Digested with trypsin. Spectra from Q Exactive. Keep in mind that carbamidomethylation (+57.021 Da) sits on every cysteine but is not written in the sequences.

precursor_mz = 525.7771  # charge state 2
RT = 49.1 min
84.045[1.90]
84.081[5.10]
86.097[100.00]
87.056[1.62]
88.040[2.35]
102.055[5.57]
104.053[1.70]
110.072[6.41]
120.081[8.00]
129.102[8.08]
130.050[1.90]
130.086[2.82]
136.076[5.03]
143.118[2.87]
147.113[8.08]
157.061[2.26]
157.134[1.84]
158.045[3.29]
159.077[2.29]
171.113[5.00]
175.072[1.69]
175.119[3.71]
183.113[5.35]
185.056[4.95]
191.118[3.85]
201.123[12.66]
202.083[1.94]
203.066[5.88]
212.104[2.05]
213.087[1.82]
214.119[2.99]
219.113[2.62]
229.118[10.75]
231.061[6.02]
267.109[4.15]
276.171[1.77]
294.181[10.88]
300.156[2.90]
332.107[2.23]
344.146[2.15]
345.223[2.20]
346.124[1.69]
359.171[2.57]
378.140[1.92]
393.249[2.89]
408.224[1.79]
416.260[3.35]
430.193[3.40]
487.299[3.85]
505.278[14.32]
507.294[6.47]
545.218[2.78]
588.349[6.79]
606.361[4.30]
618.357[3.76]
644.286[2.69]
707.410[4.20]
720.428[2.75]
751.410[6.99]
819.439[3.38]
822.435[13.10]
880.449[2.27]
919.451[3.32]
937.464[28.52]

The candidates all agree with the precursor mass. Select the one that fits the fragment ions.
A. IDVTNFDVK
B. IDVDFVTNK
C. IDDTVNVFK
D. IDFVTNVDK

It is C, IDDTVNVFK. Match counts for b and y ions: 4 for A, 4 for B, 10 for C and 4 for D.

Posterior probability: 0.99
Ions assigned:
84.08  immonium K-NH3
86.10  immonium L/I
87.06  immonium N
88.04  immonium D
120.08  immonium F
129.10  y1-H2O
130.09  y1-NH3
147.11  y1
201.12  a2
203.07  int DD-CO
214.12  int VN
229.12  b2
231.06  int DD
276.17  y2-H2O
294.18  y2
332.11  int DDT
344.15  b3
393.25  y3
430.19  int DTVN
507.29  y4
606.36  y5
707.41  y6
822.44  y7
919.45  y8-H2O
937.46  y8